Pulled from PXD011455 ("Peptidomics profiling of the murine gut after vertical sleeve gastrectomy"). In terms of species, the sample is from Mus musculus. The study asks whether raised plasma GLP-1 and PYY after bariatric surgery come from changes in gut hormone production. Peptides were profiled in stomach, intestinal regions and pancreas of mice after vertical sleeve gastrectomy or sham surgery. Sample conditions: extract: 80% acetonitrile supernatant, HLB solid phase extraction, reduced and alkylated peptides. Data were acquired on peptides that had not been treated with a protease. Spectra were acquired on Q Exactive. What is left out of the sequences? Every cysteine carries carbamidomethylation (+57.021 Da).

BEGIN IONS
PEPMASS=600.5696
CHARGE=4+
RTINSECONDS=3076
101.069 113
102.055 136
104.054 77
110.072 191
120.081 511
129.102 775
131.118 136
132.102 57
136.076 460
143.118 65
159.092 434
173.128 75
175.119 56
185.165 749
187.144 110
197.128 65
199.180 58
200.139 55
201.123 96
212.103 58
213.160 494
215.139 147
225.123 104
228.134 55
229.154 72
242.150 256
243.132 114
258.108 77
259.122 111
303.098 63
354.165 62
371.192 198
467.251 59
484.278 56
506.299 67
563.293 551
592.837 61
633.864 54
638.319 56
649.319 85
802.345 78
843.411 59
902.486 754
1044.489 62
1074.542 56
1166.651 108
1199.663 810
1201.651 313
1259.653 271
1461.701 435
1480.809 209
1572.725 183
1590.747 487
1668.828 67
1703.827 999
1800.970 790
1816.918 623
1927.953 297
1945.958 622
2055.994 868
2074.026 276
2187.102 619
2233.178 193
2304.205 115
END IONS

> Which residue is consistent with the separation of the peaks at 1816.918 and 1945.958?
A residue mass of 129.043, that of glutamate (E), matches the observed gap of 129.040.

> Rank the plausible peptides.
LVLQEILESDGKGDPNKPSGFR [99%]

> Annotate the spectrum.
1703.827 (y16), 2055.994 (y19-H2O), 902.486 (y8), 185.165 (a2), 1816.918 (y17), 1945.958 (y18), 2187.102 (y20), 563.293 (y5), 120.081 (imm F), 213.160 (b2), 1590.747 (y15), 1461.701 (y14), 1927.953 (y18-H2O), 2074.026 (y19), 1259.653 (y12), 242.150 (int. LQ), 371.192 (int. LQE), 1572.725 (y15-H2O), 215.139 (int. EI-CO), 102.055 (imm E), 243.132 (int. EI), 101.069 (imm Q), 225.123 (int. EI-H2O), 649.319 (y18³⁺), 258.108 (int. QE), 843.411 (y16-H2O²⁺), 212.103 (int. PN), 1074.542 (y10), 175.119 (y1), 484.278 (int. LQEI)